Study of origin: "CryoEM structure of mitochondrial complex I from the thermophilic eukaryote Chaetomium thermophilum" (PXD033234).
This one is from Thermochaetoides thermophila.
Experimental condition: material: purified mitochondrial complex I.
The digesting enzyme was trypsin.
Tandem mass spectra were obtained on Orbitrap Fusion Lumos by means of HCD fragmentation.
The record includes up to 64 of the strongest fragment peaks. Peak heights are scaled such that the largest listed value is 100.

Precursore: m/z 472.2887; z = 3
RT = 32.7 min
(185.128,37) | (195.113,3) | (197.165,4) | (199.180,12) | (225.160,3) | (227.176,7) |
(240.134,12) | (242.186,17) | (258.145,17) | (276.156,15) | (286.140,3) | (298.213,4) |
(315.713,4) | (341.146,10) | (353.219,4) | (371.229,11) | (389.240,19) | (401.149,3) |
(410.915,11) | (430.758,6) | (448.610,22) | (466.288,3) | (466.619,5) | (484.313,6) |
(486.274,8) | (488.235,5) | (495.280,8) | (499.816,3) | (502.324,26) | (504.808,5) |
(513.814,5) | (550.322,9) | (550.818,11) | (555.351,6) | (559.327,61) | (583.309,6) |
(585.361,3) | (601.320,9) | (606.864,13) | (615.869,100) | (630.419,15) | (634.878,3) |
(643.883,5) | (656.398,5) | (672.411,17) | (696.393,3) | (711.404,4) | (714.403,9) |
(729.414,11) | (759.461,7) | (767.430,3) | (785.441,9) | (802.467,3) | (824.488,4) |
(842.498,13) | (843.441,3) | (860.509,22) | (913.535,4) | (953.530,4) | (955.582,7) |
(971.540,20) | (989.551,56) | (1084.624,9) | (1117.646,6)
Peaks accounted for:
mz,ion
185.13,b2
199.18,internal LL-CO
227.18,internal LL
242.19,internal LK
258.15,y2-H2O
276.16,y2
298.21,b3
315.71,y5^2
371.23,y3-H2O
389.24,y3
410.92,y10^3
430.76,y7^2
448.61,y11^3
466.29,prec-H2O^3
466.62,prec-H2O^3 iso1
484.31,y4-H2O
486.27,y8-H2O^2
488.24,internal KETE
495.28,y8^2
502.32,y4
504.81,b9-H2O^2
513.81,b9^2
550.32,y9-H2O^2
550.82,y9-NH3^2
555.35,b5
559.33,y9^2
606.86,y10-H2O^2
615.87,y10^2
630.42,y5
634.88,b11^2
656.40,b6
672.41,y11^2
759.46,y6
767.43,b7-H2O
785.44,b7
842.50,y7-H2O
860.51,y7
913.54,b8
971.54,y8-H2O
989.55,y8
1117.65,y9
Potential peptides:
1. ALLKETEKLLEK (99%)
Modifications: none
Elemental formula: C64H115N15O20
Monoisotopic mass: 1413.8443 Da
Intensity explained: 83%
Bonds covered: 11 of 11
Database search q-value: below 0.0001
Protein's organism: Chaetomium thermophilum